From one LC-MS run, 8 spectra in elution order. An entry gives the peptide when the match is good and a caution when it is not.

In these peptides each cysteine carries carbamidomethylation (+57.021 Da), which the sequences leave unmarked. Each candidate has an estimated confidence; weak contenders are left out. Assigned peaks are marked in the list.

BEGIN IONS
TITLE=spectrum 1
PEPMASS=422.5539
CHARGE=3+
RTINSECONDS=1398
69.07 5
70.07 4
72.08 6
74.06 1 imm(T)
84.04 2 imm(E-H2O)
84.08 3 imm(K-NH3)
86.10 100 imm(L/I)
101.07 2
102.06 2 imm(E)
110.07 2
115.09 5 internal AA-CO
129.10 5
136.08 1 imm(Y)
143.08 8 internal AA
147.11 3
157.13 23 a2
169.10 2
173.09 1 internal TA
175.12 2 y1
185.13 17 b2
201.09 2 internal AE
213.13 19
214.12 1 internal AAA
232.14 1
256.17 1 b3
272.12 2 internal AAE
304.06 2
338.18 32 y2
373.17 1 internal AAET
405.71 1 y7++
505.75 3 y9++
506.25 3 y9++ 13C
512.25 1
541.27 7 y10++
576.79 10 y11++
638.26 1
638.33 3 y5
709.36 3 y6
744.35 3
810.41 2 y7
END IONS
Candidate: IAAAETAGKDYR, confident, 99%
PTMs: none; Calculated monoisotopic mass: 1264.6412 Da; Backbone bonds with an ion: 8 of 11

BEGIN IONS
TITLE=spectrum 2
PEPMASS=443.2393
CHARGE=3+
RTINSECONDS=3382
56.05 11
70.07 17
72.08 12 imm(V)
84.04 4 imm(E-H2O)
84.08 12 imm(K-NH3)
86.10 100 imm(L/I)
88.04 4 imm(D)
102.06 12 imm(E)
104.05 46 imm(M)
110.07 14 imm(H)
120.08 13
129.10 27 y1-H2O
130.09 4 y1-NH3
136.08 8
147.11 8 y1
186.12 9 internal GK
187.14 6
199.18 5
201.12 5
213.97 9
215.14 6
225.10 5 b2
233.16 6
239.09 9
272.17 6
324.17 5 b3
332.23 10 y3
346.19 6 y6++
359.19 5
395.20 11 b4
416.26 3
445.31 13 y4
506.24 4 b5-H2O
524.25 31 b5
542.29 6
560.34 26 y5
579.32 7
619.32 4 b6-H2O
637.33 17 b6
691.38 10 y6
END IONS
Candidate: HSVAELMDLGKK, confident, 99%
PTMs: none; Calculated monoisotopic mass: 1326.6966 Da; Backbone bonds with an ion: 9 of 11

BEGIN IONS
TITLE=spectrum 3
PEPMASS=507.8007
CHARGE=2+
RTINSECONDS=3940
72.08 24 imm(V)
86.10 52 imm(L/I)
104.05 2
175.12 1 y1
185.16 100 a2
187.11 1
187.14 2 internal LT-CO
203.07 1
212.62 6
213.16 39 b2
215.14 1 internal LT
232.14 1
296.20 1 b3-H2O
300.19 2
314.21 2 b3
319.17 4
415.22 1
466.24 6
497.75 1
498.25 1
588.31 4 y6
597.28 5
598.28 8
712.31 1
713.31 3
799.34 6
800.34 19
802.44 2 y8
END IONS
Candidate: VLTIGDGIAR, fairly confident, 90%
PTMs: none; Calculated monoisotopic mass: 1013.5869 Da; Backbone bonds with an ion: 4 of 9
Probable co-eluting peptide: LVSDMFSGR (2+, m/z 506.25): y2 at 232.14; b3 at 300.19; y3 at 319.17; b4 at 415.22; y4 at 466.24; y5 at 597.28; y6 at 712.31; y7 at 799.34

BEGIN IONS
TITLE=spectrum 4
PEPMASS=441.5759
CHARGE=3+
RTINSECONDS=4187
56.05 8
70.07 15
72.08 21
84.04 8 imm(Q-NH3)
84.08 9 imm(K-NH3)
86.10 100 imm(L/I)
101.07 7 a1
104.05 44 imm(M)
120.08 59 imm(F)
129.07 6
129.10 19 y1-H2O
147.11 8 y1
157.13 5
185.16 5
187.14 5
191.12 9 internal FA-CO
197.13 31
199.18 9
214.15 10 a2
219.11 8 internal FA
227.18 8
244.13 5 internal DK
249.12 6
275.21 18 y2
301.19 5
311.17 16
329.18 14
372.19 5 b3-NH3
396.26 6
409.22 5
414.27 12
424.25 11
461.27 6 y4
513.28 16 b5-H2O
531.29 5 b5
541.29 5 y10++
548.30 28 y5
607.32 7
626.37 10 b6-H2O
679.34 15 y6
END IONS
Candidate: QIFAALMSADKK, confident, 99%
PTMs: none; Calculated monoisotopic mass: 1321.7064 Da; Backbone bonds with an ion: 7 of 11

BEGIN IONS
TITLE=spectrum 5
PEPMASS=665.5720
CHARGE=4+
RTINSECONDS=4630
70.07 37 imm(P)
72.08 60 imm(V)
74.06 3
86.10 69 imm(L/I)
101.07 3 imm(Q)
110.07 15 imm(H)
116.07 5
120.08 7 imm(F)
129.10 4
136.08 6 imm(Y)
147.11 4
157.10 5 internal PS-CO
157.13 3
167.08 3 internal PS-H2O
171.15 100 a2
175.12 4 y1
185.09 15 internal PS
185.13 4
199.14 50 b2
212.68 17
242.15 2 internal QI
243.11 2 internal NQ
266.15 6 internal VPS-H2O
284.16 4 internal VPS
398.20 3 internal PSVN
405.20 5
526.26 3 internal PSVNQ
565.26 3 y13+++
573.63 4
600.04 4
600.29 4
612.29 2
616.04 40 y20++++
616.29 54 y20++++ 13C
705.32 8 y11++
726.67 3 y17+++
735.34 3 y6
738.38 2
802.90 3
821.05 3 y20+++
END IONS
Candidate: VVPSVNQIEFHPYNYHADNM[Oxidation]LR, fairly confident, 90%
PTMs: oxidation on M20; Calculated monoisotopic mass: 2658.2649 Da; Backbone bonds with an ion: 6 of 21

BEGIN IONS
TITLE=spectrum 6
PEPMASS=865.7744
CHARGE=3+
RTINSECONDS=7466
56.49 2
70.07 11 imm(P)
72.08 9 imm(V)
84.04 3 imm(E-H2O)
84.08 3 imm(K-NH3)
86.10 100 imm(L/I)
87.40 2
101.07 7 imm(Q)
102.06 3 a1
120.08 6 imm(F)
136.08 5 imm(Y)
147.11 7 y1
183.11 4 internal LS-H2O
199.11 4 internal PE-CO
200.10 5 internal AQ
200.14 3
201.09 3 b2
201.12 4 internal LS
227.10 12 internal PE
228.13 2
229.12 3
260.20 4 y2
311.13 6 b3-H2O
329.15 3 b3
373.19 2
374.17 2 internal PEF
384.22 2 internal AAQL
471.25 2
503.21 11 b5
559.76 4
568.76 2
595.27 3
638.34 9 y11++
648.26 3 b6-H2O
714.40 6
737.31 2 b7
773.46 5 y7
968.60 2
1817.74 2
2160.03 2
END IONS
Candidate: EAQSSYAAQLSAIPEFEPYGPVLK, fairly confident, 90%
PTMs: none; Calculated monoisotopic mass: 2594.2904 Da; Backbone bonds with an ion: 8 of 23

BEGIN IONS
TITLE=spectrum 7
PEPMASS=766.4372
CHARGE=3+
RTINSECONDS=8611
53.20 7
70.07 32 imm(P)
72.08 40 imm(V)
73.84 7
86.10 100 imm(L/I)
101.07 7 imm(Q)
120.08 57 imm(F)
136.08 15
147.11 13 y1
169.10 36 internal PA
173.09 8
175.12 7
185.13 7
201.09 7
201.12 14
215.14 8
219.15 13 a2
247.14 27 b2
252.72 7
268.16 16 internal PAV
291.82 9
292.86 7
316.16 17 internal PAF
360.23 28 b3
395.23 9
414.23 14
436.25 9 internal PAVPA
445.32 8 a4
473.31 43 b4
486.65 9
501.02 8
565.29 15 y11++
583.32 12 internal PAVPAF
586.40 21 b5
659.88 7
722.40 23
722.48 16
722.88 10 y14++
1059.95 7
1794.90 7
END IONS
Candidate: VFILIPAVPAFPGDIQSQSGIK, fairly confident, 90%
PTMs: none; Calculated monoisotopic mass: 2296.2831 Da; Backbone bonds with an ion: 7 of 21

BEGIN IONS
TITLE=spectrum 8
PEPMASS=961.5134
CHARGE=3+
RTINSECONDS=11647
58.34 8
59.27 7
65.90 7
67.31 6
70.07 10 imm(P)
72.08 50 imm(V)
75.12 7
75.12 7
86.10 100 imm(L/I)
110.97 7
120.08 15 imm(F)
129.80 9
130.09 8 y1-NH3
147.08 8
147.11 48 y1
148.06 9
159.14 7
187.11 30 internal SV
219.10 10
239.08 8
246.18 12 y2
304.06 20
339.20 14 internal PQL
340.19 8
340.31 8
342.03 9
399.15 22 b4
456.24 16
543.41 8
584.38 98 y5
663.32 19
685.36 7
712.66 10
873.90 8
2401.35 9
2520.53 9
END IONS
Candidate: DPDAPIFQVADVGLVADLFESVPQLVK, tentative, 60%

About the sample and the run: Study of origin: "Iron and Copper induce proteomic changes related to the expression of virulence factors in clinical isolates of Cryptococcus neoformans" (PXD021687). The sample was obtained from Cryptococcus neoformans VNI. Sample details: strain: clinical isolate 2807 (VNI); material: cytoplasmic protein extract of yeast cells; medium: minimal medium. Protein cleavage by trypsin. The mass spectrometer used for acquisition was Q Exactive HF.